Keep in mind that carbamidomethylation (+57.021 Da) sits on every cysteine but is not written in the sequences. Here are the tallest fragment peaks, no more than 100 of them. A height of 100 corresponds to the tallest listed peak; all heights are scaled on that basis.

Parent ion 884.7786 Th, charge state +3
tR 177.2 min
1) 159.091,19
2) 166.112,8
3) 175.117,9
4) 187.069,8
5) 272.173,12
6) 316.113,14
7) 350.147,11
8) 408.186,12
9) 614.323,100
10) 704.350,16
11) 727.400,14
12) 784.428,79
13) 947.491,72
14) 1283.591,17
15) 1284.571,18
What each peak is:
159.091: W immonium
175.117: y1
316.113: internal DEA
350.147: b2
614.323: y5
727.400: y6
784.428: y7
947.491: y8
Peptide call: WYGQPHGAPALLDEAVYGLPEVNR - highly likely
Molecular formula: C122H178N32O35
Precursor mass error: +0.3 ppm
Intensity explained: 78%
Bond coverage: 6 of 23
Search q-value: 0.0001
Source protein: N-acetyl-gamma-glutamyl-phosphate reductase (argC, Q9I5Q9)
Precursor neutral mass: 2651.314 Da
Stretches of unproven order: W1-Y2, G3-V16, P20-N23

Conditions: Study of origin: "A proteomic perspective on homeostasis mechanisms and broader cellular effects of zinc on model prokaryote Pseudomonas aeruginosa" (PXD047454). Origin (species): Pseudomonas aeruginosa PAO1. Protease: trypsin. Acquisition instrument: Q Exactive.